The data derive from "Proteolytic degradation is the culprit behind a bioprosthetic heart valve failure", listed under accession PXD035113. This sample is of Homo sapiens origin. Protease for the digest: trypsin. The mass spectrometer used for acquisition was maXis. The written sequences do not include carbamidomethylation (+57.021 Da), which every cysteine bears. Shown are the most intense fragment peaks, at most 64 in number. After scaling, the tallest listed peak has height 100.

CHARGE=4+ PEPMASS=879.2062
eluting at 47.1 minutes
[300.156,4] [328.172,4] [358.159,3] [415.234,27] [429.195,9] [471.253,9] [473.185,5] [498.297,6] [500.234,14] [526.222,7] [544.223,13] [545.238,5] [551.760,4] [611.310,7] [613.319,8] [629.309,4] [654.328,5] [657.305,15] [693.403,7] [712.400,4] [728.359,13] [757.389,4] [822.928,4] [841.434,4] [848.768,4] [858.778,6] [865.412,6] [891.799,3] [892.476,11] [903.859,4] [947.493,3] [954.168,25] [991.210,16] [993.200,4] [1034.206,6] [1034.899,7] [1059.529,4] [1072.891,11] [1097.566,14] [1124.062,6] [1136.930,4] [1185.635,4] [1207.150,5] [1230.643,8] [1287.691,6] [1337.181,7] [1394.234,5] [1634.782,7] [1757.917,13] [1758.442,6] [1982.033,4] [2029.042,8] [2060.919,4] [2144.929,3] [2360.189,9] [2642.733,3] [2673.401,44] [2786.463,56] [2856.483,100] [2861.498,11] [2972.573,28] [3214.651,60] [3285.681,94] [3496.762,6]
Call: DLADELALVDVIEDKLKGEMMDLQHGSLFLR (90%)
Modified residues: none
Chemical formula: C154H253N39O50S2
Calculated monoisotopic mass: 3512.7895 Da
From protein: L-lactate dehydrogenase A chain (LDHA, P00338)
Position in protein: 43-73
Species: Homo sapiens
Residues whose order the peaks leave open: D1-L2, D4-E5, D10-V11, D14-M21, D22-Q24, H25-R31
Peak identities: y(29)+ (3285.681), y(28)+ (3214.651), y(24)+ (2786.463), y(23)+ (2673.401), y(7)++ (415.234), b(6)+ (657.305), b(5)+ (544.223), b(7)+ (728.359), internal LADE (429.195), y(20)+ (2360.189), b(5)-H2O+ (526.222), y(23)++ (1337.181), y(19)++ (1124.062), y(22)+++ (858.778), b(8)+ (841.434), a(6)+ (629.309), b(3)+ (300.156), y(18)++ (1059.529), y(10)+ (1185.635), y(23)+++ (891.799), internal DEL (358.159)